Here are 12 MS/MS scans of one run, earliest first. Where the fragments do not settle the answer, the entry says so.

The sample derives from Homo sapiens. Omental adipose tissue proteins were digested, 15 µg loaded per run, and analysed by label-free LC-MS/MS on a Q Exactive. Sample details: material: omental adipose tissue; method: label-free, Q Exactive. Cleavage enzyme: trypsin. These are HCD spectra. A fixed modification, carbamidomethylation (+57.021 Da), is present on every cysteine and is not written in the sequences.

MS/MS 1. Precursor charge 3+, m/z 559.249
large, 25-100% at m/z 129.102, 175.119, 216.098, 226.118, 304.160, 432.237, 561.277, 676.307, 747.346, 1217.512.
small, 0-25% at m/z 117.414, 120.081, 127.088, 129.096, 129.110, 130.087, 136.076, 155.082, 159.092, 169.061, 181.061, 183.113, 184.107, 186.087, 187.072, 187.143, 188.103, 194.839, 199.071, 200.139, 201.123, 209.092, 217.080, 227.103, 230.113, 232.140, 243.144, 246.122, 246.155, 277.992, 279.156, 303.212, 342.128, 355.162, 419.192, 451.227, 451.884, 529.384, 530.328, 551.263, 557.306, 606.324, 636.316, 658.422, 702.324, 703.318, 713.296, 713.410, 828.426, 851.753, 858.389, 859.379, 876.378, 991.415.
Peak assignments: 159.092 = imm(W), 175.119 = y1, 187.072 = int(AD), 188.103 = a2, 199.071 = b2-17, 209.092 = int(PE-18), 216.098 = b2, 227.103 = int(PE), 243.144 = int(NK), 246.155 = y2, 342.128 = int(PED), 432.237 = y3, 561.277 = y4, 676.307 = y5, 747.346 = y6, 858.389 = y7-18, 876.378 = y7, 991.415 = y8, 1217.512 = y10
Candidate: SQNKPEDEADEWAR at M+1
Match confidence: high

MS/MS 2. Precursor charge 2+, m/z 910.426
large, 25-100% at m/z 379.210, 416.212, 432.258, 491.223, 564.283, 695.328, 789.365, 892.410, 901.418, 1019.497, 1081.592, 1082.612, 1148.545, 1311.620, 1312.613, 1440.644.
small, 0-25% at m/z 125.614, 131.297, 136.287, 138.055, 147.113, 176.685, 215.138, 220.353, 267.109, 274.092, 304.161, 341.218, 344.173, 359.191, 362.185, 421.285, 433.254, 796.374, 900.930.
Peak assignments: 147.113 = y1, 267.109 = int(HE), 362.185 = b3-17, 379.210 = b3, 432.258 = y3, 491.223 = b4-17, 789.365 = y12^2+, 900.930 = parent-18^2+, 901.418 = b7, 1019.497 = y8, 1148.545 = y9, 1311.620 = y10, 1312.613 = y10 M+1, 1440.644 = y11
Candidate: QLHEYETELEDERK at M+1
Match confidence: high

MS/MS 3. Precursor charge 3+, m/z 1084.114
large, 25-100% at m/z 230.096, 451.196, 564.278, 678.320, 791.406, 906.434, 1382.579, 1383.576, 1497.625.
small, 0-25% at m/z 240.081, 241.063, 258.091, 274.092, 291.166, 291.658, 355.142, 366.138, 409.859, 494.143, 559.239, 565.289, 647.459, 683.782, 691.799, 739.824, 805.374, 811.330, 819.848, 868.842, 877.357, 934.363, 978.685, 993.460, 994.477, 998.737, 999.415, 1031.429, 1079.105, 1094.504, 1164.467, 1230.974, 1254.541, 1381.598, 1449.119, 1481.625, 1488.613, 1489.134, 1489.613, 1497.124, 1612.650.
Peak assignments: 230.096 = a2, 240.081 = b2-18, 258.091 = b2, 291.166 = y3, 355.142 = b3, 451.196 = y4, 559.239 = b5, 564.278 = y5, 678.320 = y6, 683.782 = y12-17^2+, 791.406 = y7, 811.330 = b14-17^2+, 819.848 = b14^2+, 868.842 = b15-17^2+, 877.357 = b15^2+, 906.434 = y8, 934.363 = b16^2+, 993.460 = y9, 1094.504 = y10, 1254.541 = y11, 1383.576 = y12, 1488.613 = y26-17^2+, 1497.124 = y26^2+, 1497.625 = y13, 1612.650 = y14
Candidate: CPPGFTQHHTSCIDN[Deamidated]NECTSDINLCGSK
Match confidence: moderate
Also possible: CPPGFTQHHTSCIDNN[Deamidated]ECTSDINLCGSK (very low); CPPGFTQ[Deamidated]HHTSCIDNNECTSDINLCGSK (very low)

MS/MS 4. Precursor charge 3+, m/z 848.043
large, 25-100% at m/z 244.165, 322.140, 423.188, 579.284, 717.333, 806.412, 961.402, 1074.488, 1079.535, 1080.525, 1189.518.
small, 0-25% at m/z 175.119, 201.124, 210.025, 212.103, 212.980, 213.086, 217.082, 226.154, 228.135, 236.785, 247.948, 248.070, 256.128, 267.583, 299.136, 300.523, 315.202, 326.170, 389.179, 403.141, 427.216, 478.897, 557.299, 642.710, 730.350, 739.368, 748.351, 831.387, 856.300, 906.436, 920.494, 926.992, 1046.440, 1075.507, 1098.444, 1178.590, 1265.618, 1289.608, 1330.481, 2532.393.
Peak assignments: 226.154 = y2-18, 244.165 = y2, 315.202 = y3, 322.140 = b3, 326.170 = int(PDI), 403.141 = int(CNQ), 423.188 = b4, 427.216 = int(TPDI), 557.299 = y5, 717.333 = y6, 730.350 = b7-18, 748.351 = b7, 831.387 = b8-18, 961.402 = y8, 1074.488 = y9, 1189.518 = y10
Candidate: TGYTPDITGTSCVDLN[Deamidated]ECNQAPK
Match confidence: very high

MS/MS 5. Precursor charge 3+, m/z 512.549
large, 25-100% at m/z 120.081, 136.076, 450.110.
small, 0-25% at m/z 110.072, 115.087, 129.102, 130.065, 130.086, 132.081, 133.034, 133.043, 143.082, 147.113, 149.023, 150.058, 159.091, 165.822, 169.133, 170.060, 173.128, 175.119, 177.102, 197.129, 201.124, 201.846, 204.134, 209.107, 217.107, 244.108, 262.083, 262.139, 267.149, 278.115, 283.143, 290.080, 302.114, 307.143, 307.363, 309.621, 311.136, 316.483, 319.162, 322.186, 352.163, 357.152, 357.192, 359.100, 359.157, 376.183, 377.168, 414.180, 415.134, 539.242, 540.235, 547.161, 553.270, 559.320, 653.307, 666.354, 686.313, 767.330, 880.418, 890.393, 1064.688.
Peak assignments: 120.081 = imm(F), 129.102 = y1-18, 130.086 = y1-17, 133.043 = a1, 136.076 = imm(Y), 147.113 = y1, 169.133 = int(PV-28), 197.129 = int(PV), 262.083 = a2, 262.139 = y2, 278.115 = int(YN), 283.143 = int(FY-28), 290.080 = b2, 311.136 = int(FY), 352.163 = int(GFF), 359.157 = y3-17, 376.183 = y3, 414.180 = int(CPVG), 450.110 = b3, 539.242 = y4, 547.161 = b4, 686.313 = y5
Candidate: CECPVGFFYNDK
Match confidence: very high

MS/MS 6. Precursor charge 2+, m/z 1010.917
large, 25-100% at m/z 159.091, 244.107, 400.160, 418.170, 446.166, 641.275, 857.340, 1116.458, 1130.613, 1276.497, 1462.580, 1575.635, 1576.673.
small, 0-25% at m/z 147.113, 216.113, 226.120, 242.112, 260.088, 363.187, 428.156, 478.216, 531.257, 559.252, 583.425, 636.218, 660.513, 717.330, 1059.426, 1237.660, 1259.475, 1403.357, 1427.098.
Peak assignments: 147.113 = y1, 159.091 = imm(W), 216.113 = int(GW-28), 244.107 = int(GW), 260.088 = b3, 363.187 = y3, 418.170 = a4, 428.156 = b4-18, 446.166 = b4, 478.216 = y4, 531.257 = a5, 559.252 = b5, 641.275 = y5, 857.340 = y7, 1116.458 = y10, 1259.475 = y11-17, 1276.497 = y11, 1462.580 = y12
Candidate: SDGWLWCGTTTDYDTDK
Match confidence: very high

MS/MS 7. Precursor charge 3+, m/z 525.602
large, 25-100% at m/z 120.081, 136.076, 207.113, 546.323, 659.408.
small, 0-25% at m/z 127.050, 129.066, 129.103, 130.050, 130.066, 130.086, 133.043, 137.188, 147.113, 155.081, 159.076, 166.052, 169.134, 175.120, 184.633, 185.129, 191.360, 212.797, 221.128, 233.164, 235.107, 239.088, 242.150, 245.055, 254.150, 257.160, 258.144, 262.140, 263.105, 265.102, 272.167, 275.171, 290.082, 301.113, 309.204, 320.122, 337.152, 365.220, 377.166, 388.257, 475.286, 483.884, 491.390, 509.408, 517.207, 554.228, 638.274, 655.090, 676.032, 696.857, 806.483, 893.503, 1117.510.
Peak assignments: 120.081 = imm(F), 129.103 = y1-18, 130.086 = y1-17, 136.076 = imm(Y), 147.113 = y1, 159.076 = int(AS), 185.129 = int(IA), 207.113 = a2, 235.107 = b2, 242.150 = int(IQ), 257.160 = y2-18, 258.144 = y2-17, 263.105 = int(FN[Deamidated]), 275.171 = y2, 301.113 = int(N[Deamidated]GQ), 320.122 = int(FN[Deamidated]G), 388.257 = y3, 475.286 = y4, 546.323 = y5, 554.228 = b5, 659.408 = y6, 806.483 = y7, 893.503 = y8
Candidate: AYFN[Deamidated]GQSFIASIQK
Match confidence: high

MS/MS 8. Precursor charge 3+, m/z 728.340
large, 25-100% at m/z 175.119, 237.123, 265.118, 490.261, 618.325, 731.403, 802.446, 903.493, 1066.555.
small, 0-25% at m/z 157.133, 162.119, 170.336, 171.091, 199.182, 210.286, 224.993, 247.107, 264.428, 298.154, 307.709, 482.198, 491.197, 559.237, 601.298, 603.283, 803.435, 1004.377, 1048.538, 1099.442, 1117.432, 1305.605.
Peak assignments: 175.119 = y1, 237.123 = y4-17^2+, 247.107 = int(YT-18), 265.118 = int(YT), 482.198 = b5-18, 490.261 = y4, 601.298 = y5-17, 618.325 = y5, 731.403 = y6, 802.446 = y7, 903.493 = y8, 1004.377 = b9, 1048.538 = y9-18, 1066.555 = y9, 1099.442 = b10-18
Candidate: EGQNANM[Oxidation]ENLYTALQSIDR
Match confidence: high

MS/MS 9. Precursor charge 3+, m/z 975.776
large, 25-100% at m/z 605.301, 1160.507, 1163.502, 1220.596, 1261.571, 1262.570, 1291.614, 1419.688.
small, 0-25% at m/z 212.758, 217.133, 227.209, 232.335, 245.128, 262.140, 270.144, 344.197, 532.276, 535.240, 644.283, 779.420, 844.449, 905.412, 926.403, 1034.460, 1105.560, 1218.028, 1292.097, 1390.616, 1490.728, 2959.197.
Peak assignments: 217.133 = a2, 245.128 = b2, 262.140 = y2, 270.144 = int(PAT), 344.197 = b3, 605.301 = b5, 905.412 = y8, 1034.460 = y9, 1160.507 = b20^2+, 1163.502 = y10, 1261.571 = b11, 1262.570 = y11, 1390.616 = y12
Candidate: FPVFNPATEEELCQVEEGDKEDVDK at M+1
Match confidence: high

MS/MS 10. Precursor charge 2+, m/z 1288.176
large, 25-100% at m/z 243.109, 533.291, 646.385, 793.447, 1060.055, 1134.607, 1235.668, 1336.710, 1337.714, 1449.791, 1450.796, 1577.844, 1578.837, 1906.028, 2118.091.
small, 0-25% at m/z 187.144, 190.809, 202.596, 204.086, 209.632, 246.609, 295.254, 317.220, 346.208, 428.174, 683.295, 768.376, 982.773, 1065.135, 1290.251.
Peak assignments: 187.144 = a2, 243.109 = int(NQ), 317.220 = y3, 533.291 = y5, 646.385 = y6, 793.447 = y7, 1134.607 = y11, 1235.668 = y12, 1336.710 = y13, 1337.714 = y13 M+1, 1449.791 = y14, 1450.796 = y14 M+1, 1577.844 = y15, 1578.837 = y15 M+1, 1906.028 = y18, 2118.091 = y20
Candidate: TLNQPDSQLQLTTGNGLFLSEGLK at M+1
Match confidence: high

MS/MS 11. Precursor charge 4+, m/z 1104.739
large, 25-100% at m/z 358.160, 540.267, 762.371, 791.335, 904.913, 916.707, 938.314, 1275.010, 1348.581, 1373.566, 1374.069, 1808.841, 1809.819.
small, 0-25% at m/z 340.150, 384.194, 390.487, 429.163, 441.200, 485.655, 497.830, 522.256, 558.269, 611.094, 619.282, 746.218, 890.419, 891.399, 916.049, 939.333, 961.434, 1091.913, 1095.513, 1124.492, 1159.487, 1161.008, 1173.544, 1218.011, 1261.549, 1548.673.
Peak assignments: 340.150 = b3-18, 358.160 = b3, 429.163 = int(PTDD), 540.267 = b5-18, 558.269 = b5, 619.282 = y4, 791.335 = y6, 904.913 = y15^2+, 916.049 = y23^3+, 961.434 = y8, 1124.492 = y9, 1159.487 = y19^2+, 1261.549 = y10, 1348.581 = y11, 1373.566 = y23^2+, 1374.069 = y23^2+ M+1, 1808.841 = y15
Candidate: EEVVTVGNSVNEGLNQPTDDSCFDPYTVSHYAVGDEWER at M+1
Match confidence: high

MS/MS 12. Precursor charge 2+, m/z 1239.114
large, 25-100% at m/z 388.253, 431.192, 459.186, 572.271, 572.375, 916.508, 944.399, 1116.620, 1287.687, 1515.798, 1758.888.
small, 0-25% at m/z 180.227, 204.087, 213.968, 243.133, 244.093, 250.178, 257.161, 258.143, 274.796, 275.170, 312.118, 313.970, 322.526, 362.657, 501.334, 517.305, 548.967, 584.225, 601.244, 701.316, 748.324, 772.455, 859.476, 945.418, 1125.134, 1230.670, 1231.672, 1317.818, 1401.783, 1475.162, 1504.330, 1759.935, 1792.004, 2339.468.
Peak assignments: 243.133 = int(LE), 244.093 = int(EN), 257.161 = y2-18, 258.143 = y2-17, 275.170 = y2, 312.118 = b3-17, 388.253 = y3, 459.186 = b4-17, 501.334 = y4, 572.271 = b5-17, 572.375 = y5, 701.316 = b6-17, 772.455 = y7, 859.476 = y8, 916.508 = y9, 944.399 = b8-17, 1116.620 = y11, 1230.670 = y12, 1231.672 = y12 M+1, 1287.687 = y13, 1515.798 = y15, 1758.888 = y17
Candidate: QEAFLENEDLGNSLGSAEALLQK at M+1
Match confidence: high